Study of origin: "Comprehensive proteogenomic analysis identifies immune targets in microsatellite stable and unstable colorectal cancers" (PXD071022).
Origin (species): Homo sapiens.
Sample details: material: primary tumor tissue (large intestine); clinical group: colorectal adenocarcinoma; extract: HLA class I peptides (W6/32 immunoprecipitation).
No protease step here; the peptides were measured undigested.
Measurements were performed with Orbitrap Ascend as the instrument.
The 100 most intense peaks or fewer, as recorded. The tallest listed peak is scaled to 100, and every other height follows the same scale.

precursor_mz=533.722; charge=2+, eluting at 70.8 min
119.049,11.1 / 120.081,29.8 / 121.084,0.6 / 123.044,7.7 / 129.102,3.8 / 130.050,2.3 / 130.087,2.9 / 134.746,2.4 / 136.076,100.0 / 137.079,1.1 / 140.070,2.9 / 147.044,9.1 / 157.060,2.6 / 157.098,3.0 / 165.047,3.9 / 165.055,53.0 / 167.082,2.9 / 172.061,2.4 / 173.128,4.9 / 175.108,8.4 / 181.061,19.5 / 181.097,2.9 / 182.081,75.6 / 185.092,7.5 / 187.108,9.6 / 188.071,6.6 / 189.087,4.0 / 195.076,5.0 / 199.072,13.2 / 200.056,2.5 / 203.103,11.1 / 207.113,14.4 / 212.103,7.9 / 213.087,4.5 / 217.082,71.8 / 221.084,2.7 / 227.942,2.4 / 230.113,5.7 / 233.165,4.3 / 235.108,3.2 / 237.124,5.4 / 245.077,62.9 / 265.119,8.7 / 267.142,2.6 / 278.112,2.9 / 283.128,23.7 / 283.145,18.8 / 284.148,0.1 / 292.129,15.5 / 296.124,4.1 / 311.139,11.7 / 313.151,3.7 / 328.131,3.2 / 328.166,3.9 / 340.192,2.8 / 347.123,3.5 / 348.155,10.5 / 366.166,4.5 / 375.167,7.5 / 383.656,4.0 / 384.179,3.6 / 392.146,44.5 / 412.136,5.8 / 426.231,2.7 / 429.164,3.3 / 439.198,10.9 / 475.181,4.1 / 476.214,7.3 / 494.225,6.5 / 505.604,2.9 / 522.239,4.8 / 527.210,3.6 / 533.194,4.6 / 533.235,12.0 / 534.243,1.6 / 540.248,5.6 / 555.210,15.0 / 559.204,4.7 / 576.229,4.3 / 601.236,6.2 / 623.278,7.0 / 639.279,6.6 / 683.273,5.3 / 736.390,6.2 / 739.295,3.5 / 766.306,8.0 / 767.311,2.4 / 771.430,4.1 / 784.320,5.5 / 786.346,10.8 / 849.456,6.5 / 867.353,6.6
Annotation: 182.081: y1, 283.128: y2, 384.179: y3, 245.077: b2, 392.146: b3, 555.210: b4, 683.273: b5, 784.320: b6, 265.119: y2-H2O, 366.166: y3-H2O, 494.225: y4-H2O, 766.306: b6-H2O, 867.353: b7-H2O, 217.082: a2, 175.108: internal-TT-CO, 185.092: internal-TT-H2O, 203.103: internal-TT, 212.103: internal-QT-H2O, 230.113: internal-QT, 283.145: internal-FY-CO, 292.129: internal-YQ, 311.139: internal-FY, 439.198: internal-FYQ, 540.248: internal-FYQT, 120.081: imm F, 136.076: imm Y, 121.084: imm F isotope, 137.079: imm Y isotope, 284.148: internal-FY-CO isotope, 767.311: b6-H2O isotope
Proposed peptide: DEFYQTTY
Certainty: 0.99
Modified residues: none; Calculated mass: 1065.4291 Da; Share of listed intensity explained: 61%; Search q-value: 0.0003